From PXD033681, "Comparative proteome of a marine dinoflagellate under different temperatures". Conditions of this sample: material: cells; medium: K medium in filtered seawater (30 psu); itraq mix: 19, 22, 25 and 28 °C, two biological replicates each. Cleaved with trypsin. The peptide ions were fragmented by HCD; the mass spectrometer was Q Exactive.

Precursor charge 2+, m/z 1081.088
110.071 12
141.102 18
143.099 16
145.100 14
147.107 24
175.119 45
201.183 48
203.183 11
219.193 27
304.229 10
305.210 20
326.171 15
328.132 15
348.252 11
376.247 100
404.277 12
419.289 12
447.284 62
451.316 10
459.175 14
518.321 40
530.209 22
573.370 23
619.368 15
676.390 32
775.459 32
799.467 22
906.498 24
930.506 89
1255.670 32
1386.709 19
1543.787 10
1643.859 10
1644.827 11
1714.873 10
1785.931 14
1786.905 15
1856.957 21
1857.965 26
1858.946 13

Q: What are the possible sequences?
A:
1) [+304.2054]-AAATGVMPLDMPESVLVR: 99%

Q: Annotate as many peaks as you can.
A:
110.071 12 n/a
141.102 18 n/a
143.099 16 n/a
145.100 14 n/a
147.107 24 n/a
175.119 45 y1+
201.183 48 n/a
203.183 11 n/a
219.193 27 n/a
304.229 10 n/a
305.210 20 intact tag
326.171 15 int PLD
328.132 15 n/a
348.252 11 a1+
376.247 100 b1+
404.277 12 n/a
419.289 12 a2+
447.284 62 b2+
451.316 10 n/a
459.175 14 n/a
518.321 40 b3+
530.209 22 n/a
573.370 23 y5+
619.368 15 b4+
676.390 32 b5+
775.459 32 b6+
799.467 22 y7+
906.498 24 b7+
930.506 89 y8+
1255.670 32 y11+
1386.709 19 y12+
1543.787 10 n/a
1643.859 10 y15+
1644.827 11 n/a
1714.873 10 y16+
1785.931 14 y17+
1786.905 15 n/a
1856.957 21 n/a
1857.965 26 n/a
1858.946 13 n/a